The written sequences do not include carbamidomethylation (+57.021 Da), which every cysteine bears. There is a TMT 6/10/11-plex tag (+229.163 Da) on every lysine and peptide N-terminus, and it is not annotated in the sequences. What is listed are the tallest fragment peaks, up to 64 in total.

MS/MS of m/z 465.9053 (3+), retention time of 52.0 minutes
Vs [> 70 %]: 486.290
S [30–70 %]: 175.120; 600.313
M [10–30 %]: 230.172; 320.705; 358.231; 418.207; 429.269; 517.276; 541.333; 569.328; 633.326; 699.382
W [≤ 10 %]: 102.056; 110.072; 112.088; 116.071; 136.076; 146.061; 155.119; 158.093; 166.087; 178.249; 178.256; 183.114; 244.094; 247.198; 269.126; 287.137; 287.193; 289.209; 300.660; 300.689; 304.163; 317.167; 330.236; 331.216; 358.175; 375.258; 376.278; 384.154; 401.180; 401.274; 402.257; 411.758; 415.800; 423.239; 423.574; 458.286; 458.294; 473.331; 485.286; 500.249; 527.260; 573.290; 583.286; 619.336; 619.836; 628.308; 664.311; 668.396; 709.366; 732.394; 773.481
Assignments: {"175.120": "y1", "304.163": "y2", "418.207": "y3", "517.276": "y4", "664.311": "y5", "287.193": "b1", "358.231": "b2", "429.269": "b3", "486.290": "b4", "633.326": "b5", "732.394": "b6", "158.093": "y1-NH3", "287.137": "y2-NH3", "401.180": "y3-NH3", "500.249": "y4-NH3", "600.313": "y5-CH4SO", "699.382": "y6-CH4SO", "569.328": "b5-CH4SO", "668.396": "b6-CH4SO", "330.236": "a2", "401.274": "a3", "458.294": "a4", "244.094": "internal NE", "102.056": "immonium E", "112.088": "immonium R-NH3", "230.172": "intact tag"}
Sequences that fit:
#1 GAAGM[+15.9949]VM[+15.9949]VNER - 0.99
Formula: C53[13C]4H99N16[15N]O19S2 | Error: +6.6 ppm | Intensity explained: 68% | Cleavages seen: 10 of 10 | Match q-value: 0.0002 | Species: Desulfitobacterium hafniense | Precursor neutral mass: 1394.694 Da | Order not fixed by the main ion series: none

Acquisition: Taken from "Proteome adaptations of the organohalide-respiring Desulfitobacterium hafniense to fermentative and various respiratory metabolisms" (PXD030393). The material is from Desulfitobacterium hafniense DCB-2. The sample: strain: DCB-2; material: cells; extract: OFF-Gel peptide fraction; fraction: 07. The proteins were cleaved with trypsin. Precursors were fragmented using HCD; instrument: Orbitrap Fusion Lumos.